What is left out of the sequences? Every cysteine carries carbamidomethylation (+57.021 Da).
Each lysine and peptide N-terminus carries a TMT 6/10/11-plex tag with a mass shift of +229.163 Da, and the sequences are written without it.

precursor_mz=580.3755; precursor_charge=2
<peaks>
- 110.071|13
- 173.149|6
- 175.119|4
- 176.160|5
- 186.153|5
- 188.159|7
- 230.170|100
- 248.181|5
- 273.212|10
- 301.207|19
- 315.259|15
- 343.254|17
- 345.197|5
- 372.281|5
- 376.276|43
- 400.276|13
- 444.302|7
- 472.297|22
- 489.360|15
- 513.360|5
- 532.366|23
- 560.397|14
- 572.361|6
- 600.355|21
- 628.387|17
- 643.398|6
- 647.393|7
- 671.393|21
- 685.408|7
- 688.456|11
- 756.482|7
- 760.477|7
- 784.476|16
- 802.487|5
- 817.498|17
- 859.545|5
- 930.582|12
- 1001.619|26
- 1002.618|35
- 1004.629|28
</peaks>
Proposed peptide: AVLDGVK (very high, 99%)
Modifications: only the fixed ones; Error: -1.2 ppm; Cleavages seen: 6 of 6
Fragment annotation:
<peaks>
- 110.071|13 [n/a]
- 173.149|6 [n/a]
- 175.119|4 [n/a]
- 176.160|5 [n/a]
- 186.153|5 [n/a]
- 188.159|7 [n/a]
- 230.170|100 [intact tag]
- 248.181|5 [n/a]
- 273.212|10 [a1]
- 301.207|19 [b1]
- 315.259|15 [n/a]
- 343.254|17 [n/a]
- 345.197|5 [n/a]
- 372.281|5 [a2]
- 376.276|43 [y1]
- 400.276|13 [b2]
- 444.302|7 [n/a]
- 472.297|22 [n/a]
- 489.360|15 [n/a]
- 513.360|5 [b3]
- 532.366|23 [y3]
- 560.397|14 [n/a]
- 572.361|6 [n/a]
- 600.355|21 [n/a]
- 628.387|17 [b4]
- 643.398|6 [n/a]
- 647.393|7 [y4]
- 671.393|21 [n/a]
- 685.408|7 [b5]
- 688.456|11 [n/a]
- 756.482|7 [a6]
- 760.477|7 [y5]
- 784.476|16 [b6]
- 802.487|5 [n/a]
- 817.498|17 [n/a]
- 859.545|5 [y6]
- 930.582|12 [n/a]
- 1001.619|26 [n/a]
- 1002.618|35 [n/a]
- 1004.629|28 [n/a]
</peaks>

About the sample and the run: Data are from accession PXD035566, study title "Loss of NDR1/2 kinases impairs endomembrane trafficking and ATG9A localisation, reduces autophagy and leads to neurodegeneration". The specimen is from Mus musculus. Recorded for this sample: strain: C57BL/6J background; material: hippocampus; time: postnatal day 20; extract: total proteome (phospho-enrichment flow-through), high-pH reversed-phase fraction; tmt mix: 5 control and 5 Ndr1/2 double knockout hippocampi; fraction: high-pH fraction 4. Protein cleavage by trypsin. Instrument: Orbitrap Eclipse (fragmentation by HCD).